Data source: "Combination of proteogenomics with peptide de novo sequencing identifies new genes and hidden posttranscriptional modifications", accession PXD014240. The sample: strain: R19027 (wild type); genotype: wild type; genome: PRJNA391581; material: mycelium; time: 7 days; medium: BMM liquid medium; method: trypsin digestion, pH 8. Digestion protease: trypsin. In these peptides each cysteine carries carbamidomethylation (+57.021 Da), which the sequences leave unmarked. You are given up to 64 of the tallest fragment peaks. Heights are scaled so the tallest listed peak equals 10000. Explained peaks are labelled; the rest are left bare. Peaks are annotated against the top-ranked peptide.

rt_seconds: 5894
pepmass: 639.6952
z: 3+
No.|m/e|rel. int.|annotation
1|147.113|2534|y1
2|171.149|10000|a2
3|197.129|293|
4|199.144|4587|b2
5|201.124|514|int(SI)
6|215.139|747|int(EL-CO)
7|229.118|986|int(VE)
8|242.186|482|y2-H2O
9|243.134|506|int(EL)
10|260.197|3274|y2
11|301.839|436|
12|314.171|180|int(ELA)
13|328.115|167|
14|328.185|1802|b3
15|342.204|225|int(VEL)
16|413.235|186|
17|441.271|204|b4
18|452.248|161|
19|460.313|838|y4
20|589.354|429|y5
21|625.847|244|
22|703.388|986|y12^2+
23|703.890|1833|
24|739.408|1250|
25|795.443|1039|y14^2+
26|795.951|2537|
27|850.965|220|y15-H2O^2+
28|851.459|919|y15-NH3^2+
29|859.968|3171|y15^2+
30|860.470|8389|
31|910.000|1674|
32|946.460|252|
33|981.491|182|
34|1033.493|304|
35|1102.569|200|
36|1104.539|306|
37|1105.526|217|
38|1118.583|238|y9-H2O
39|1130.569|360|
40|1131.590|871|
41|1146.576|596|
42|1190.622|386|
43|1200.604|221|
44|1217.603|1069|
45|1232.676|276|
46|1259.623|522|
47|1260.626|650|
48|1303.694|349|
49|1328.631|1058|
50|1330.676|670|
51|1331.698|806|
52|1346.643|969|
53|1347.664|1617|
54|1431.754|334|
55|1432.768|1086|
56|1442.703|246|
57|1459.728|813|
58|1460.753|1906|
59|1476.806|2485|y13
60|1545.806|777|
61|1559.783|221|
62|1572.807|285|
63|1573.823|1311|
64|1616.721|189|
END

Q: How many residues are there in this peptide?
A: 17 residues in total.

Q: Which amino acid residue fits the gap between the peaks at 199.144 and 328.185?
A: The spacing of 129.041 matches glutamate (E), whose residue mass is 129.043.

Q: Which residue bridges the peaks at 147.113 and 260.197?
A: gap=113.084; residue=leucine or isoleucine (L/I); residue mass=113.084

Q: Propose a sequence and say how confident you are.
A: VVELAGVLRDFEESILK [very strong, 99%]

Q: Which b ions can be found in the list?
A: b2, b3 and b4.

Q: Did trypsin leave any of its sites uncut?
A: 1, on the C-terminal side of R9.

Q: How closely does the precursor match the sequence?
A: The m/z calculates to 639.6946, so the error is +1.0 ppm.

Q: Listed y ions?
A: y1, y2, y4, y5, y12, y13, y14 and y15.